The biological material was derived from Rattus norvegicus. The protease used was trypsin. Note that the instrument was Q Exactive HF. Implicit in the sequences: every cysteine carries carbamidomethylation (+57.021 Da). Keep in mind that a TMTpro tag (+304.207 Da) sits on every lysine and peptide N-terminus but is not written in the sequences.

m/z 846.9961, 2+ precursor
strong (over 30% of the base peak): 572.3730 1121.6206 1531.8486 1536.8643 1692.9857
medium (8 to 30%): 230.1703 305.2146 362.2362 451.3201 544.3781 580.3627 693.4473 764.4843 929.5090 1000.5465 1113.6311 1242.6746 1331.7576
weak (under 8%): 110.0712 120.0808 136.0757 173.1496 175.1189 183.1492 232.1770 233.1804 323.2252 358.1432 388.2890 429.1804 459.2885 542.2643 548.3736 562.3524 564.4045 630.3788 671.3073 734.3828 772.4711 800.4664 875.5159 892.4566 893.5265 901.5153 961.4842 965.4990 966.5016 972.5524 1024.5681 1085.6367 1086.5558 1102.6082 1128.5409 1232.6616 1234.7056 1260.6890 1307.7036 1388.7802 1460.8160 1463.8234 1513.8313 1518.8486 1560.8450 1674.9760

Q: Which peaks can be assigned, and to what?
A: 451.3201 (y1 +K), 580.3627 (y2 +E), 693.4473 (y3 +I), 764.4843 (y4 +A), 893.5265 (y5 +E), 1024.5681 (y6 +M), 1121.6206 (y7 +P), 1234.7056 (y8 +L), 1331.7576 (y9 +P), 362.2362 (b1 +G), 459.2885 (b2 +P), 572.3730 (b3 +L), 800.4664 (b5 +PM), 929.5090 (b6 +E), 1000.5465 (b7 +A), 1113.6311 (b8 +I), 1242.6746 (b9 +E), 562.3524 (y2-H2O), 875.5159 (y5-H2O), 544.3781 (a3), 772.4711 (a5), 901.5153 (a6), 972.5524 (a7), 1085.6367 (a8), 1692.9857 (precursor), 358.1432 (int(PME)), 429.1804 (int(PMEA)), 542.2643 (int(PMEAI)), 671.3073 (int(PMEAIE)), 305.2146 (cleaved tag)

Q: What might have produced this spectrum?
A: {"GPLPMEAIEK": "99%"}